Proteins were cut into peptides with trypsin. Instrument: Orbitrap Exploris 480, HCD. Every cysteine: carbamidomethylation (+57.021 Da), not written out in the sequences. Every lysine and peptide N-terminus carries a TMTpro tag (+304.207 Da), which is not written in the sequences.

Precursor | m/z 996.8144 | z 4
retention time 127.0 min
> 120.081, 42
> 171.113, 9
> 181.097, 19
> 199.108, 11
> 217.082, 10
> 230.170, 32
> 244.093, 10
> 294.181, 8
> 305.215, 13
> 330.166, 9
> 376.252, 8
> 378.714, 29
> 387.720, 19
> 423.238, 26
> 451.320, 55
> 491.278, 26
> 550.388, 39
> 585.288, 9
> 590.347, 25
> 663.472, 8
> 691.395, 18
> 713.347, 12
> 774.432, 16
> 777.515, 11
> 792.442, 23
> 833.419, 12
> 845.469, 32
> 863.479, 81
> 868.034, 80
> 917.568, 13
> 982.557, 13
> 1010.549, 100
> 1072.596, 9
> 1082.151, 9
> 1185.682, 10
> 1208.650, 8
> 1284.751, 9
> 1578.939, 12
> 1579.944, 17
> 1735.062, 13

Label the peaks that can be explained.
  120.081 Imm-F
  171.113 LG internal
  181.097 PT-18 internal
  199.108 PT internal
  217.082 TD internal
  244.093 DQ internal
  305.215 tag ion
  330.166 SEL internal
  376.252 b1
  451.320 y1
  491.278 b2
  550.388 y2
  585.288 PTLGTD internal
  590.347 b3
  663.472 y3
  691.395 b4
  774.432 b5-18
  777.515 y4
  792.442 b5
  845.469 b6-18
  863.479 b6
  868.034 y10^2
  917.568 y11^2
  982.557 a7
  1010.549 b7
  1082.151 y14^2
  1208.650 b9
  1735.062 y10

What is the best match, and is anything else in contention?
ADVTTAFPTLGTDQVSELVPGKEELNIVK, 0.99

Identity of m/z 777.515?
Ion: y4. m/z: 777.515. Corresponds to the last 4 residues (NIVK), charge 1+.

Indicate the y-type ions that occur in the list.
y1, y2, y3, y4, y10, y11 and y14.

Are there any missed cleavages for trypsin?
missed=1; after K22.

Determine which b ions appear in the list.
b1, b2, b3, b4, b5, b6, b7 and b9.